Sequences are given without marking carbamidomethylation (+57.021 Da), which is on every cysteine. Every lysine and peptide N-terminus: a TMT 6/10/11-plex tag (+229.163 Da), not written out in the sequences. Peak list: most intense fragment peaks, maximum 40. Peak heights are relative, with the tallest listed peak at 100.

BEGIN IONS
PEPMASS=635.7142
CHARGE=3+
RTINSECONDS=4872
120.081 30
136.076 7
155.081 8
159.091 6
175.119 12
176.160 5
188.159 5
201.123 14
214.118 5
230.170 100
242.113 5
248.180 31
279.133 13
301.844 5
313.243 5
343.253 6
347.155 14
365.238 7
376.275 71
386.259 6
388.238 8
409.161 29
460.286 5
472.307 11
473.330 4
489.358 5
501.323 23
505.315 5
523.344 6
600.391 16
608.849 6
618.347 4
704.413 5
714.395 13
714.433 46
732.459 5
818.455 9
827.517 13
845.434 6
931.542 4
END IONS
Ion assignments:
y4	347.155
y5 +K	704.413
y6 +N	818.455
y7 +I	931.542
b2 +SA	388.238
b3 +L	501.323
b4 +V	600.391
b5 +N	714.433
b6 +I	827.517
a3	473.330
internal-PGS	242.113
internal-FINK	732.459
imm. F	120.081
tag ion	230.170
Top hit: SALVNIFINKPGSS [very strong]
Mods: only the fixed ones
Monoisotopic mass: 1904.1137 Da
Error: +3.7 ppm
Bonds covered: 9 of 13
Protein: Hemocyanin type 1 (A0A7R6RYX0)
Protein positions: 757-770
Measured neutral mass: 1904.121 Da
Order taken from the database: S1-A2, P11-S14

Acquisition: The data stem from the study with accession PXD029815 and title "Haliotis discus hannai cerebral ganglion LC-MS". The sample originates from Haliotis discus hannai. Conditions of this sample: run type: fraction series; material: cerebral ganglion; time of day: 00:00 (group D) and 12:00 (group L) mixed in TMT set. Digestion enzyme: trypsin. Mass spectrometer LTQ FT, fragmentation HCD.